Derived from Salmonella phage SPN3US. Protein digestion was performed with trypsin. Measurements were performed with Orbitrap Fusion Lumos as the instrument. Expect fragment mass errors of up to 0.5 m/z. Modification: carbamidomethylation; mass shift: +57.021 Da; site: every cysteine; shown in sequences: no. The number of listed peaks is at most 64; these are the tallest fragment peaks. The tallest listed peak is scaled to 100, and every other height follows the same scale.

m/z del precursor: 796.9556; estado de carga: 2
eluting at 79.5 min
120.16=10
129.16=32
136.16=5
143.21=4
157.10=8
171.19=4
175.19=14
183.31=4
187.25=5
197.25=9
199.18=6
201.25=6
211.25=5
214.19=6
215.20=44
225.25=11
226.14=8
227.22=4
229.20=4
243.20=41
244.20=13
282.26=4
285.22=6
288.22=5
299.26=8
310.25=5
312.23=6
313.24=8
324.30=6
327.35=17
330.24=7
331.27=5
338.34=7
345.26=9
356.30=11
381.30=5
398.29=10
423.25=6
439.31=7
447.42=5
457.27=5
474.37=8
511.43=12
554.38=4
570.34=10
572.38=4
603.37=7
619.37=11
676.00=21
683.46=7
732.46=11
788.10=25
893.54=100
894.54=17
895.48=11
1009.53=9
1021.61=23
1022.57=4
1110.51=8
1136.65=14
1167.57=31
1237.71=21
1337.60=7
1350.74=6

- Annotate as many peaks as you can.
  175.19,y1
423.25,y3
570.34,y4
893.54,y7
1021.61,y8
511.43,y8²⁺
1136.65,y9
1237.71,y10
619.37,y10²⁺
1350.74,y11
676.00,y11²⁺
732.46,y12²⁺
243.20,b2
356.30,b3
457.27,b4
572.38,b5
157.10,y1-H2O
225.25,b2-H2O
338.34,b3-H2O
439.31,b4-H2O
554.38,b5-H2O
215.20,a2
788.10,precursor-H2O²⁺
120.16,imm(F)
894.54,y7 iso1
1022.57,y8 iso1

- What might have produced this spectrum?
  EIITDKPLLFTFR
Estimated confidence: 0.99

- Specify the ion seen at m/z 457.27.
  The ion b4 accounts for m/z 457.27: the first 4 residues (EIIT), charge 1+.

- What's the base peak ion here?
  Peak m/z 893.54 -> y7: the last 7 residues (PLLFTFR), charge 1+.

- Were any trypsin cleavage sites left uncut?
  None present.